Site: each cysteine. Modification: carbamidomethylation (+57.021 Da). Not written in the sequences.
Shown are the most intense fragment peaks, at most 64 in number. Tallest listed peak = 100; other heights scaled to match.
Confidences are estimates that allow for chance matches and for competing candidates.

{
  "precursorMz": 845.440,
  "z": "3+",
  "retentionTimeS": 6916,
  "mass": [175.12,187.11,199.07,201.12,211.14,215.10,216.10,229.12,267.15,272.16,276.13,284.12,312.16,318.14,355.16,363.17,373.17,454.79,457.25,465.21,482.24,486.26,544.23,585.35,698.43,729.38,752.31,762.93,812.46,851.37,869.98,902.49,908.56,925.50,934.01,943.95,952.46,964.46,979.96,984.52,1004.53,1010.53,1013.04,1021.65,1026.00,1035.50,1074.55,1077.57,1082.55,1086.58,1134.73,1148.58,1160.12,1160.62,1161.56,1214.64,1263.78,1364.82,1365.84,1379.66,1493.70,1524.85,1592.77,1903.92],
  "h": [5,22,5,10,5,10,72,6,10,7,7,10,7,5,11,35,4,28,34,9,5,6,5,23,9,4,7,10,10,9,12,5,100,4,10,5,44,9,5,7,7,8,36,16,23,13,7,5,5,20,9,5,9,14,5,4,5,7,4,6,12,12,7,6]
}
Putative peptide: TNFFGTQDVCTELLPLIKPQGR
Reliability: 0.99
Chemical formula: C113H180N30O34S; Monoisotopic mass: 2533.2999 Da; Bonds covered: 17 of 21; Neutral mass: 2533.298 Da; Residues the ladder does not order: T1-N2, P15-L16, P19-G21
Interpreted peaks:
908.56  y8+
216.10  b2+
1013.04  y18++
363.17  b3+
457.25  y4+
454.79  y8++
585.35  y5+
1086.58  y19++
1021.65  y9+
1160.62  y20++ M+1
869.98  y15++
1524.85  y13+
812.46  y14++
762.93  y13++
934.01  y16++
698.43  y6+
1134.73  y10+
1160.12  y20++
984.52  y17++
1004.53  y18-NH3++
1364.82  y12+
175.12  y1+
211.14  int. LP
199.07  b2-NH3+
1077.57  y19-H2O++
1263.78  y11+
925.50  y16-NH3++
Probably mixed in: DVSALFPDVVNCMQTDNLELKK [z=3] - b2+ 215.10, b4+ 373.17, b5+ 486.26, y11+ 1379.66, y12+ 1493.70, y13+ 1592.77, y16+ 1903.92

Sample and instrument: The specimen is from Cricetulus griseus. Sample conditions: strain: CHO-K1 (monoclonal antibody producing); material: cells; medium: SFM-II; treatment: temperature shift to 31 °C. Peptides were produced with trypsin as the protease. Run on Orbitrap Eclipse, fragmented with HCD.